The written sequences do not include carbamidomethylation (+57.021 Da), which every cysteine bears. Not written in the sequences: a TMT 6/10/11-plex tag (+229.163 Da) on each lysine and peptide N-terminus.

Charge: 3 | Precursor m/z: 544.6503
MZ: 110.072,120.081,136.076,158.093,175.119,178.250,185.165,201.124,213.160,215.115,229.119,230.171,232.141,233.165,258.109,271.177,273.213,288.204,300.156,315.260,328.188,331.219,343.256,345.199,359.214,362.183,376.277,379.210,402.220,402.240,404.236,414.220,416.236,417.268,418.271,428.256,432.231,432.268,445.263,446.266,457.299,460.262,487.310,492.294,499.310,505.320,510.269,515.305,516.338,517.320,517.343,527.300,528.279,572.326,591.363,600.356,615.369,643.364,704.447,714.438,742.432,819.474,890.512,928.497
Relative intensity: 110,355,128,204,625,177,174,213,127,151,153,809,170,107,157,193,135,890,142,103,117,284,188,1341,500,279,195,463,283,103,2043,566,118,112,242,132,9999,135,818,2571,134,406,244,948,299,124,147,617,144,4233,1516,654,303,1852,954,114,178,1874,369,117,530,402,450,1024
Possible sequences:
  LGGN[Deamidated]AVADIVIFGR (0.99)
Mods: deamidation on N4
Bond coverage: 12 of 13
Protein: Urocanate reductase (Dhaf_4309, B8FUP4)
Protein positions: 461-474
Species: Desulfitobacterium hafniense
Neutral mass: 1630.929 Da
Fragment assignments: 175.119 y1 | 232.141 y2 | 379.210 y3 | 492.294 y4 | 591.363 y5 | 704.447 y6 | 819.474 y7 | 890.512 y8 | 343.256 b1 | 457.299 b3 | 572.326 b4 | 643.364 b5 | 742.432 b6 | 928.497 b8 | 158.093 y1-NH3 | 215.115 y2-NH3 | 362.183 y3-NH3 | 315.260 a1 | 615.369 a5 | 714.438 a6 | 300.156 internal ADI | 328.188 internal DIV | 120.081 immonium F | 230.171 cleaved tag

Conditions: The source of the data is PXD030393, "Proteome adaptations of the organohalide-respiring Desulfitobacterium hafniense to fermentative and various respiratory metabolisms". Organism(s): Desulfitobacterium hafniense DCB-2. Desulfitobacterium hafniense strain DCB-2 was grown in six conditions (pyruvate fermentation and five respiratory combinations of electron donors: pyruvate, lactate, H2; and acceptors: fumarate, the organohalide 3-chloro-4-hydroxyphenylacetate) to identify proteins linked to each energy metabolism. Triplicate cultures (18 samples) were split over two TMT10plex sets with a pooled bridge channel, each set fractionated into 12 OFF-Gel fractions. The sample: strain: DCB-2; material: cells; extract: OFF-Gel peptide fraction; fraction: 01. Enzyme used for proteolysis: trypsin. Recorded with HCD fragmentation (instrument: Orbitrap Fusion Lumos).